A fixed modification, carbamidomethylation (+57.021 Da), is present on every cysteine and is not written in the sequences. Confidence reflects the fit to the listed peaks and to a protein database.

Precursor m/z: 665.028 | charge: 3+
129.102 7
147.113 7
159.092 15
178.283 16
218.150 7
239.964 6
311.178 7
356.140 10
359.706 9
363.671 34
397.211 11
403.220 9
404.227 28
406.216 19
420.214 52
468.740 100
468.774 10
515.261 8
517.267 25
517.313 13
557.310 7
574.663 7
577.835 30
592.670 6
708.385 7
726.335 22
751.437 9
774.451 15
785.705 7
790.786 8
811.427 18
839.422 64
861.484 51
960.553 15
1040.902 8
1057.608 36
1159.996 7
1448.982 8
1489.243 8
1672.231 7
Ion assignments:
y1-H2O 129.10
y1 147.11
imm. W 159.09
y2 218.15
b3 356.14
b6++ 363.67
y3 404.23
b7++ 420.21
b8++ 468.74
b9++ 517.27
y4 517.31
y11++ 577.84
b6 726.34
y7 774.45
a7 811.43
b7 839.42
y8 861.48
y9 960.55
y10 1057.61
Ranking:
1) MSHVRDLPPVSGSIIWAK (confidence 0.99)
Mods: none
Elemental formula: C90H145N25O24S
Calculated monoisotopic mass: 1992.0615 Da
Intensity explained: 75%
Backbone bonds with an ion: 11 of 17
Protein match: Cytoplasmic dynein 1 heavy chain 1 (DYNC1H1, Q14204)
Residues: 635-652
Observed mass: 1992.062 Da
Residues the ladder does not order: M1-H3, V4-D6, G12-I14

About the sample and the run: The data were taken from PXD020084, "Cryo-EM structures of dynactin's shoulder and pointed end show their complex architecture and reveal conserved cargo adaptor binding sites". This one is from Homo sapiens. Structural study of the dynactin complex combining cryo-EM with crosslinking mass spectrometry to build models of the shoulder and pointed end. Purified dynactin was crosslinked with BS3, digested, and crosslinked peptides were enriched by strong cation exchange and size exclusion chromatography fractionation before LC-MS/MS; crosslinks support subunit assignment. Proteolysis was carried out with trypsin. Instrument for these spectra: Orbitrap Fusion Lumos.